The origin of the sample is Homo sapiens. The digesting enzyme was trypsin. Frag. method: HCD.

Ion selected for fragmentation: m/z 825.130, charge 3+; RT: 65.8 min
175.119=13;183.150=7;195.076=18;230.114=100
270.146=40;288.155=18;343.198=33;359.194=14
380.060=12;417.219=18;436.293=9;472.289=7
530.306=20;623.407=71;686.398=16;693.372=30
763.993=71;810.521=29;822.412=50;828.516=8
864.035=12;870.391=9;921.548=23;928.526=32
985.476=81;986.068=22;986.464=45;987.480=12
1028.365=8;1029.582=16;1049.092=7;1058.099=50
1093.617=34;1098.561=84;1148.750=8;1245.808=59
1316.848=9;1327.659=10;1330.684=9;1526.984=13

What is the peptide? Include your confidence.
{"SSIAGSEDAEPLAPPIKPIKPVTR": "high, 99%"}

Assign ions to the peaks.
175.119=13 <y1>;183.150=7 <unknown>;195.076=18 <unknown>;230.114=100 <unknown>
270.146=40 <b3-H2O>;288.155=18 <b3>;343.198=33 <unknown>;359.194=14 <b4>
380.060=12 <unknown>;417.219=18 <unknown>;436.293=9 <internal PPIK>;472.289=7 <y4>
530.306=20 <unknown>;623.407=71 <y11²⁺>;686.398=16 <unknown>;693.372=30 <unknown>
763.993=71 <y14²⁺>;810.521=29 <y7>;822.412=50 <unknown>;828.516=8 <y15²⁺>
864.035=12 <y16²⁺>;870.391=9 <unknown>;921.548=23 <y17²⁺>;928.526=32 <unknown>
985.476=81 <unknown>;986.068=22 <y18²⁺>;986.464=45 <unknown>;987.480=12 <unknown>
1028.365=8 <unknown>;1029.582=16 <y19²⁺>;1049.092=7 <y20-H2O²⁺>;1058.099=50 <y20²⁺>
1093.617=34 <y21²⁺>;1098.561=84 <unknown>;1148.750=8 <y10>;1245.808=59 <y11>
1316.848=9 <y12>;1327.659=10 <unknown>;1330.684=9 <unknown>;1526.984=13 <y14>

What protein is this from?
Histone-lysine N-methyltransferase 2A (KMT2A, Q03164), residues 1114 to 1137.

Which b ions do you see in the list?
b3 and b4.

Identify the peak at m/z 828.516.
mz=828.516; ion=y15²⁺; description=the last 15 residues (EPLAPPIKPIKPVTR), charge 2+

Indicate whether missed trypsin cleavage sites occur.
There are none.